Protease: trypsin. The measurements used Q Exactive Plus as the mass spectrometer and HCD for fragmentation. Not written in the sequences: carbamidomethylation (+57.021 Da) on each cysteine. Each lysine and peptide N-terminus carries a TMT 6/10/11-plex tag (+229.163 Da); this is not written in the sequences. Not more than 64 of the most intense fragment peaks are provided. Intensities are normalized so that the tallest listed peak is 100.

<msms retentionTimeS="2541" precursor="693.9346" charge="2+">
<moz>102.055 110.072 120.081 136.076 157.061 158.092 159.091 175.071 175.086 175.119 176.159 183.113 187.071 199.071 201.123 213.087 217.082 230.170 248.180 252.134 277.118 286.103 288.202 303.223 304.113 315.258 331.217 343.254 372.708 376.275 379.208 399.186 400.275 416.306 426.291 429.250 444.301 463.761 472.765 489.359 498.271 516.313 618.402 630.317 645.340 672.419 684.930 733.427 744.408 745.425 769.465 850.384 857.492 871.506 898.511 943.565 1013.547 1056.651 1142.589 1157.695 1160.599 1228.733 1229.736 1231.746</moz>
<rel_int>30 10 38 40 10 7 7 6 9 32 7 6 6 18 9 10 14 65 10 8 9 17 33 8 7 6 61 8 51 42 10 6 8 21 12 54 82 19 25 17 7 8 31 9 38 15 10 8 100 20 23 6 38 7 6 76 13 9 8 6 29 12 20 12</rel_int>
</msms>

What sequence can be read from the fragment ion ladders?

The precursor ion at m/z 693.9346 carries charge 2+, so its neutral mass is 1385.855 Da.

y-ion ladder, read starting at the C-terminus, from H2O plus a proton (19.018):
y1 376.275: +357.257 = K(+229.16)
y2 489.359: +113.084 = L/I
y3 618.402: +129.043 = E
y4 733.427: +115.025 = D
y6 943.565: +210.138 = a gap, perhaps L/I + P
y7 1056.651: +113.086 = L/I
MH+ - last y ion: 330.21 = T with the terminal +229.16

b ladder from the N-terminus, baseline proton = 1.007:
b1 331.217: +330.210 = T with the terminal +229.16
b2 444.301: +113.084 = L/I
b? 769.465: +325.164 = a stretch that the mass alone does not identify
b? 898.511: +129.046 = E
End of the b ladder to MH+ - H2O: 470.34 = a gap, perhaps K(+229.16) + L/I

What the steps support is TL{210.138}DELK; they leave the rest open. Leu and Ile weigh the same, so both are written L.

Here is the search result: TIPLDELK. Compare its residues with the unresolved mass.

Gap 210.138 -> PL (210.137)
Its calculated mass is 1385.854 Da, and the precursor gives 1385.855.

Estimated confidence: firm
Annotation:
376.275 → y1
489.359 → y2
618.402 → y3
733.427 → y4
943.565 → y6
1056.651 → y7
331.217 → b1
444.301 → b2
769.465 → b5
898.511 → b6
426.291 → b2-18
303.223 → a1
416.306 → a2
684.930 → precursor-18^2
102.055 → Imm-E
230.170 → cleaved tag